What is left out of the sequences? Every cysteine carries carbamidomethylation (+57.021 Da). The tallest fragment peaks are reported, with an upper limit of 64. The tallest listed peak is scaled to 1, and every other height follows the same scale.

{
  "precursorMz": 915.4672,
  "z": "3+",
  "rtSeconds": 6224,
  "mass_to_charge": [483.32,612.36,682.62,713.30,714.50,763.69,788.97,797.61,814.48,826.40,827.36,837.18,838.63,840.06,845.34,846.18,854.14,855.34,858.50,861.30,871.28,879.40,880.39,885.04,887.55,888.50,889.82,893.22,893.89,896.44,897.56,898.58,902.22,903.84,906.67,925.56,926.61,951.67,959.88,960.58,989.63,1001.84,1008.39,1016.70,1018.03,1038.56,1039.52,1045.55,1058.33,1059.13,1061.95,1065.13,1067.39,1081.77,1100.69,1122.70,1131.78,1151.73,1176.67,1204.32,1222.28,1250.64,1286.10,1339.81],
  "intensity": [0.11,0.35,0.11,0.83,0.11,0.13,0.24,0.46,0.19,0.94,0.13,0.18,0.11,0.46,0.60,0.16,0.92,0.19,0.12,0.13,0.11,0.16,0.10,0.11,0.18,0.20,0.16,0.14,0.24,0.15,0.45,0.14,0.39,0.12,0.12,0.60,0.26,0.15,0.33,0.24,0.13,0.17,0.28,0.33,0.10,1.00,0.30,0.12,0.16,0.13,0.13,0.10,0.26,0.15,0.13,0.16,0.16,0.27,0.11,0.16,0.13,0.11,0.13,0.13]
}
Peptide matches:
- AELYQPAHLVQNNDIIVITCNYR | 99%
Modified residues: only the fixed ones
Elemental formula: C121H190N34O37S
Matched intensity: 49%
Organism: Staphylococcus aureus
Observed mass: 2743.380 Da
Marked peaks:
y4+	612.36
y5+	713.30
y5+ 13C	714.50
b14++	797.61
y6+	826.40
y6+ 13C	827.36
b15++	854.14
y7+	925.56
y7+ 13C	926.61
b17++	959.88
b18++	1016.70
y8+	1038.56
y8+ 13C	1039.52
b19-H2O++	1058.33
b19++	1067.39
b10+	1122.70
y9+	1151.73
b21++	1204.32
b11+	1250.64

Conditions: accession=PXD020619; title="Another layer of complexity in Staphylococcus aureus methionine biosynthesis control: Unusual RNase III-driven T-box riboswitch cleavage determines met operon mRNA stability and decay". The sample under study is from Staphylococcus aureus subsp. aureus str. Newman. Peptides were produced with trypsin as the protease. Fragmentation mode: CID. Low-resolution MS/MS; allow 0.5 m/z on fragment masses.